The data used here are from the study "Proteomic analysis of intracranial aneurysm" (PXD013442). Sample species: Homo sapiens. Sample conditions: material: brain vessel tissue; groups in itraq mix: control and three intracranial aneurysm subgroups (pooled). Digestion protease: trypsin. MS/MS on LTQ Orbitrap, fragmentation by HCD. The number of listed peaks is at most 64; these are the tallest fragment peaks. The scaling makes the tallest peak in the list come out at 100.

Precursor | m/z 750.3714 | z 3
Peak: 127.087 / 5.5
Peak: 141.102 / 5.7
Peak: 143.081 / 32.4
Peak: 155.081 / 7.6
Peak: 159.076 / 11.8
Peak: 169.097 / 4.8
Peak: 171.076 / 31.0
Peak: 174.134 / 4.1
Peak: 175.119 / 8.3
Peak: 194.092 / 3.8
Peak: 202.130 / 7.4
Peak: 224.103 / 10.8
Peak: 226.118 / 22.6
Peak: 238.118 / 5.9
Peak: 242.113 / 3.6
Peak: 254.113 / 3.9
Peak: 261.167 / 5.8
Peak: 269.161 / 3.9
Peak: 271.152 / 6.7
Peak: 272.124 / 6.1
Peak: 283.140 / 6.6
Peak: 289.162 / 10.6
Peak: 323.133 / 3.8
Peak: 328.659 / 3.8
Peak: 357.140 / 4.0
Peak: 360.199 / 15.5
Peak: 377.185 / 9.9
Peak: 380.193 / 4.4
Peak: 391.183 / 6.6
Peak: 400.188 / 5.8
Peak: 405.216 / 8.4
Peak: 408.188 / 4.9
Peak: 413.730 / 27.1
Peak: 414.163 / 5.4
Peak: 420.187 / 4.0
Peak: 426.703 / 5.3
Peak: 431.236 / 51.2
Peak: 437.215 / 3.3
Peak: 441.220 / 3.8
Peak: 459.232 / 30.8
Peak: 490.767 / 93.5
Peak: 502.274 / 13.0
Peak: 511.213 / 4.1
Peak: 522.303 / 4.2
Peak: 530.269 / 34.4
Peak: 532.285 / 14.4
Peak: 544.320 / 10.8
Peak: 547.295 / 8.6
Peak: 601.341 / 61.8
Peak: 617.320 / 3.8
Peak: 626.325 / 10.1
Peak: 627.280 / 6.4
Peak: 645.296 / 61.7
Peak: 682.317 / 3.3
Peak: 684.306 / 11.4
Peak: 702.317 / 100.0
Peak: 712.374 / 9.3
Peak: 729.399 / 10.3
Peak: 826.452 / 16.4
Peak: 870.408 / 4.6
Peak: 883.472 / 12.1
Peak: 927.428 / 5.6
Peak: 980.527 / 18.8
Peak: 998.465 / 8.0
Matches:
* (itraq4)-GSP(ox)GADGPAGAP(ox)GTPGPQGIAGQR	75%
Observed mass: 2248.092 Da
Fragment assignments: 127.087: int. GP-CO; 141.102: int. PA-CO; 143.081: int. P(ox)G-CO; 155.081: int. GP; 159.076: int. GT; 169.097: int. PA; 171.076: int. P(ox)G; 174.134: a1+; 175.119: y1+; 202.130: b1+; 226.118: int. PQ; 242.113: int. P(ox)GA; 254.113: int. P(ox)GT-H2O; 261.167: a2+; 271.152: b2-H2O+; 272.124: int. P(ox)GT; 283.140: int. GPQ; 289.162: b2+; 357.140: int. P(ox)GAD; 360.199: y3+; 380.193: int. PGPQ; 405.216: y8-NH3++; 413.730: y8++; 414.163: int. P(ox)GADG; 431.236: y4+; 437.215: int. PGPQG; 441.220: b4-H2O+; 459.232: b4+; 490.767: y10++; 502.274: a5+; 511.213: int. P(ox)GADGP; 530.269: b5+; 532.285: y11-H2O++; 544.320: y5+; 601.341: y6+; 617.320: y13-H2O++; 626.325: y13++; 627.280: b6-H2O+; 645.296: b6+; 684.306: b7-H2O+; 702.317: b7+; 712.374: y7-NH3+; 729.399: y7+; 826.452: y8+; 870.408: b9+; 883.472: y9+; 927.428: b10+; 980.527: y10+; 998.465: b11+